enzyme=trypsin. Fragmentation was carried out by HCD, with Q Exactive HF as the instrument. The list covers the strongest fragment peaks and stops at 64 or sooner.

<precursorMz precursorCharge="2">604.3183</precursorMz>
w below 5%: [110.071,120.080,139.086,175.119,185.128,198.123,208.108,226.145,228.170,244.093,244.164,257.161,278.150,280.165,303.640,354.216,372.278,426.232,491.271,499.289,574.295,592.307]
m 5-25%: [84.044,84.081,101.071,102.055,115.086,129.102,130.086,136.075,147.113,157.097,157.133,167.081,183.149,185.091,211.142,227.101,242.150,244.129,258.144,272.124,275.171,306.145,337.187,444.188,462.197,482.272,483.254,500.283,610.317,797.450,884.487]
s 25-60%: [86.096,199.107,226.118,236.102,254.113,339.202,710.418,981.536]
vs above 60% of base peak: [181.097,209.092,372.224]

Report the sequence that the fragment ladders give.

The 2+ precursor ion, m/z 604.3183, has neutral mass 1206.622 Da.

y series, C-terminal residue first, counted from water plus a proton (19.018):
y1 147.113: +128.095 = K
y2 275.171: +128.058 = Q
y3 372.224: +97.053 = P
y4 500.283: +128.059 = Q
y6 710.418: +210.135 = possibly L/I + P (order not shown)
y7 797.450: +87.032 = S
y8 884.487: +87.037 = S
y9 981.536: +97.049 = P
Delta mass, final y ion to intact peptide (MH+): 226.09 = possibly E + P (order not shown)

So far the sequence reads {226.09}PSS{210.135}QPQK, with masses in place of the unread parts.

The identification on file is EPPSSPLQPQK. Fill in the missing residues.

The gap of 226.09 is EP, calculated 226.095.
The gap of 210.135 is PL, calculated 210.137.
Its calculated mass is 1206.624 Da, and the precursor gives 1206.622.

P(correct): 99%
Ion assignments: 84.04 imm. E-H2O; 84.08 imm. K-NH3; 86.10 imm. L/I; 101.07 imm. Q; 102.06 a1; 129.10 y1-H2O; 130.09 y1-NH3; 147.11 y1; 157.10 internal PS-CO; 167.08 internal PS-H2O; 183.15 internal PL-CO; 185.09 internal PS; 198.12 internal QP-CO; 199.11 a2; 209.09 b2-H2O; 211.14 internal PL; 226.12 internal QP; 227.10 b2; 242.15 internal LQ; 254.11 internal PSS-H2O; 257.16 y2-H2O; 258.14 y2-NH3; 272.12 internal PSS; 275.17 y2; 306.15 b3-H2O; 339.20 internal PLQ; 372.22 y3; 426.23 internal SPLQ; 482.27 y4-H2O; 483.25 y4-NH3; 491.27 y9++; 500.28 y4; 610.32 internal PSSPLQ; 710.42 y6; 797.45 y7; 884.49 y8; 981.54 y9